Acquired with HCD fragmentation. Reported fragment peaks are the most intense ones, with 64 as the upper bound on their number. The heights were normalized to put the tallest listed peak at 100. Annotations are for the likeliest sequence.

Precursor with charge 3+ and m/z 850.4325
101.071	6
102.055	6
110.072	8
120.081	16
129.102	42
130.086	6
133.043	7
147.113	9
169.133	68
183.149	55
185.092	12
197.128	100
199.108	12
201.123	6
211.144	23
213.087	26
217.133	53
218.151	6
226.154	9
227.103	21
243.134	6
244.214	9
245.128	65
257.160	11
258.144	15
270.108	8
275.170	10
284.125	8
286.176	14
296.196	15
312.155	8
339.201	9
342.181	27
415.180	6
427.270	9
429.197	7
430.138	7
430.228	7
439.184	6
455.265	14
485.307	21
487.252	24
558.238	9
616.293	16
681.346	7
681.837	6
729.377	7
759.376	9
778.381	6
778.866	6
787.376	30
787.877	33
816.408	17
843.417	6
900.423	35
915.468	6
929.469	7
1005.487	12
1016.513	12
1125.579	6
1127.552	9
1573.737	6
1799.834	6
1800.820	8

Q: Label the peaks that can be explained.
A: 147.113 = y1 | 275.170 = y2 | 485.307 = y4 | 759.376 = y6 | 1016.513 = y9 | 681.346 = y12++ | 1573.737 = y14 | 787.376 = y14++ | 1799.834 = y16 | 900.423 = y16++ | 1005.487 = y18++ | 1127.552 = y20++ | 197.128 = b2 | 296.196 = b3 | 129.102 = y1-H2O | 130.086 = y1-NH3 | 257.160 = y2-H2O | 258.144 = y2-NH3 | 778.381 = y14-H2O++ | 778.866 = y14-NH3++ | 169.133 = a2 | 270.108 = internal PDG | 339.201 = internal PIQ | 342.181 = internal PFP | 430.138 = internal PDGC(+57.02) | 439.184 = internal PEPD | 455.265 = internal PFPI | 101.071 = immonium Q | 102.055 = immonium E | 120.081 = immonium F | 133.043 = immonium C(cam) | 787.877 = y14++ iso1

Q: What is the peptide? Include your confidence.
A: {"VPVPFPIPEPDGC(+57.02)KSGINC(+57.02)PIQK": "99%"}

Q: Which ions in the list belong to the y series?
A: y1, y2, y4, y6, y9, y12, y14, y16, y18 and y20.

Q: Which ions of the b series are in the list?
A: b2 and b3.

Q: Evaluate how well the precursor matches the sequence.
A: The error is -2.4 ppm, given a calculated m/z of 850.4345.

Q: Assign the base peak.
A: The peak at m/z 197.128 is the ion b2, which here means the first 2 residues (VP), charge 1+.